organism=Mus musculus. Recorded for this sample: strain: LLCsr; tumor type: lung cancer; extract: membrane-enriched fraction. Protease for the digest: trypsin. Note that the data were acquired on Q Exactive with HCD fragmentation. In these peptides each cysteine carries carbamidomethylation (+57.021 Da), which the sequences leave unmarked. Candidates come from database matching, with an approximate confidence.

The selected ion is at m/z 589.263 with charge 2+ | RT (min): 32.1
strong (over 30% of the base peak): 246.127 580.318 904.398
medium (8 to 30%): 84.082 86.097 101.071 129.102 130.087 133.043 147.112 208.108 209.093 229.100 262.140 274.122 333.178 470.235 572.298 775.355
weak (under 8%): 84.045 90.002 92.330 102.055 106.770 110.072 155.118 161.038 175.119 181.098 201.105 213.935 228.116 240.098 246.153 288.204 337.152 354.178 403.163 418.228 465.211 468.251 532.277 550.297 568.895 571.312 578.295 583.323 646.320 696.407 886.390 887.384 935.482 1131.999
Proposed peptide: CIEENNGVDK, 0.85; CLEENNGVDK, 0.15
These differ only by I and L, which have the same mass.
Modifications: only the fixed ones; Elemental formula: C46H76N14O20S; Calculated mass: 1176.5081 Da; Share of listed intensity explained: 56%; Measured neutral mass: 1176.511 Da; Residues the ladder does not order: C1-I2, G7-V8
Assignments, taking the likeliest candidate:
| m/z | ion |
|---|---|
| 84.045 | imm E-H2O |
| 84.082 | imm K-NH3 |
| 86.097 | imm L/I |
| 102.055 | imm E |
| 129.102 | y1-H2O |
| 130.087 | y1-NH3 |
| 133.043 | a1 |
| 147.112 | y1 |
| 246.127 | a2 |
| 262.140 | y2 |
| 274.122 | b2 |
| 403.163 | b3 |
| 418.228 | y4 |
| 532.277 | y5 |
| 646.320 | y6 |
| 775.355 | y7 |
| 886.390 | y8-H2O |
| 904.398 | y8 |
Probably mixed in: QPQQIIHGEK, charge 2, m/z 589.32; its peaks: y3 333.178, b3 354.178, y4 470.235, y5 583.323, y6 696.407